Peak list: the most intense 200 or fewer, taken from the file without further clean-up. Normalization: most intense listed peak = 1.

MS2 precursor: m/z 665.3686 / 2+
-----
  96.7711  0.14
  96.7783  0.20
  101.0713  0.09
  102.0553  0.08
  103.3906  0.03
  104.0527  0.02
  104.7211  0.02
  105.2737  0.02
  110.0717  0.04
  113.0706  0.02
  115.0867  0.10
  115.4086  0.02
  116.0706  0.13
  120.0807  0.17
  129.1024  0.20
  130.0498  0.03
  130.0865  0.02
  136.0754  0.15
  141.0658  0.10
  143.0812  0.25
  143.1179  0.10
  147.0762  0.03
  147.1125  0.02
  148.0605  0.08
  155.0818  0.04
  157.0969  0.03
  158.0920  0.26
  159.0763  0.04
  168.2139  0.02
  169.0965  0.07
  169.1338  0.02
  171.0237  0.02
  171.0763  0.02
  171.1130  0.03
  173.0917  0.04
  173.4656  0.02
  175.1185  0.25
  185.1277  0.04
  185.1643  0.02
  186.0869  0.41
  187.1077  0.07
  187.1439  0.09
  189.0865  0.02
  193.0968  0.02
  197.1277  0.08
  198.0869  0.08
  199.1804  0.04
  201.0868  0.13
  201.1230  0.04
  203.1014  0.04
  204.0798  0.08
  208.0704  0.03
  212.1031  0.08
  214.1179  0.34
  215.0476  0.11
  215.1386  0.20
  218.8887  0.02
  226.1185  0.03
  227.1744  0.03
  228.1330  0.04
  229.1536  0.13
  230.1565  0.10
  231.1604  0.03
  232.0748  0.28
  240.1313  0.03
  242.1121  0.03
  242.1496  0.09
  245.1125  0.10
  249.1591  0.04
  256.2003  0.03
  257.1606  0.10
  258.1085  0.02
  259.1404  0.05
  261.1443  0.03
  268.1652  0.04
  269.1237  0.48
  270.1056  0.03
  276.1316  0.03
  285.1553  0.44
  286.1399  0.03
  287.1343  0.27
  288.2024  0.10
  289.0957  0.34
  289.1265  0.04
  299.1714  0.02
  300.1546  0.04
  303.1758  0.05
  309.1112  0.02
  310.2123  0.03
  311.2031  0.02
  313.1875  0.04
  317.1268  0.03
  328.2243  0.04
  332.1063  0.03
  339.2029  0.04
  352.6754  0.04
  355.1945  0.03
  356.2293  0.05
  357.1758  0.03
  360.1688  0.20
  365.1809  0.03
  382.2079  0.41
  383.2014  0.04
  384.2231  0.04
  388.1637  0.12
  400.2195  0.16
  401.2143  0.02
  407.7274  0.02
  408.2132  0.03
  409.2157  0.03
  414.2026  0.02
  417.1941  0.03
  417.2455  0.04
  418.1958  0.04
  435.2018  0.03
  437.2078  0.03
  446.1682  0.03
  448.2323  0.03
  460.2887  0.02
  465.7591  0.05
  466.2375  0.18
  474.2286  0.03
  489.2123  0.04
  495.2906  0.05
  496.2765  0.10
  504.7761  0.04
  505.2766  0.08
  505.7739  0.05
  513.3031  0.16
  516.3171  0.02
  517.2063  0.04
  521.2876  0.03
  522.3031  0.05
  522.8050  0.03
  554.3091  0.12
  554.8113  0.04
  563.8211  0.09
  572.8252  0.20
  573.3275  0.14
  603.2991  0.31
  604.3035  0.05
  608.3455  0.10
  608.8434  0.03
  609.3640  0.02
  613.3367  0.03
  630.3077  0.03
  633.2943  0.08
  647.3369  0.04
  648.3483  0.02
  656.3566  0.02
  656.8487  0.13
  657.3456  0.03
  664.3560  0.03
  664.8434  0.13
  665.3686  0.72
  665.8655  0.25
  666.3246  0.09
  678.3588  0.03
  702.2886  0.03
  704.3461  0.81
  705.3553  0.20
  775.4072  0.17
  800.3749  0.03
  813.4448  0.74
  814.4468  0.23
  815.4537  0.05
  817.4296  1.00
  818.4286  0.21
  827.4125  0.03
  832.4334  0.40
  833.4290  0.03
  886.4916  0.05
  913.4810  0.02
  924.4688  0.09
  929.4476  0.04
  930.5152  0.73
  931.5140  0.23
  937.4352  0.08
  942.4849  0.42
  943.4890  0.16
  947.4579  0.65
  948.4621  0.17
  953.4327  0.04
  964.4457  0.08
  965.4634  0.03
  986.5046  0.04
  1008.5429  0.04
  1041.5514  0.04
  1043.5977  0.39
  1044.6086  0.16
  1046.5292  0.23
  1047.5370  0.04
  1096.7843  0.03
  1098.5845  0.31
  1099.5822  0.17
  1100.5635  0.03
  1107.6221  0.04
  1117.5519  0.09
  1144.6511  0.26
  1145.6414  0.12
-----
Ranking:
* NATLLITHYQR	likely
* NATILITHYQR	unlikely
Peak labels under the best match:
101.07 → imm Q
110.07 → imm H
136.08 → imm Y
155.08 → int(AT-H2O)
158.09 → a2
173.09 → int(AT)
175.12 → y1
186.09 → b2
187.14 → int(TL-CO)
197.13 → int(TL-H2O)
199.18 → int(LL-CO)
215.14 → int(TL)
227.17 → int(LL)
259.14 → a3
269.12 → b3-H2O
270.11 → b3-NH3
287.13 → b3
303.18 → y2
310.21 → int(TLL-H2O)
328.22 → int(TLL)
352.68 → y5^2
382.21 → b4-H2O
400.22 → b4
448.23 → y3-H2O
465.76 → y7^2
466.24 → y3
495.29 → b5-H2O
496.28 → b5-NH3
505.28 → b9-H2O^2
505.77 → b9-H2O^2+i
513.30 → b5
522.30 → y8^2
522.81 → y8^2+i
563.82 → y9-H2O^2
572.83 → y9^2
573.33 → y9^2+i
603.30 → y4
604.30 → y4+i
608.35 → y10^2
608.84 → y10^2+i
609.36 → b6-NH3
656.36 → p-H2O^2
656.85 → p-NH3^2
657.35 → p-NH3^2+i
665.37 → p^2
665.87 → p^2+i
704.35 → y5
705.36 → y5+i
817.43 → y6
818.43 → y6+i
913.48 → y7-NH3
930.52 → y7
931.51 → y7+i
1043.60 → y8
1044.61 → y8+i
1144.65 → y9

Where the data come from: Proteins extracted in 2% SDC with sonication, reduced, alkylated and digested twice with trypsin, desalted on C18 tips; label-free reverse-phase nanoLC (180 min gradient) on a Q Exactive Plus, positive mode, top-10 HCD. The peptides result from digestion with trypsin. Fragmentation by HCD.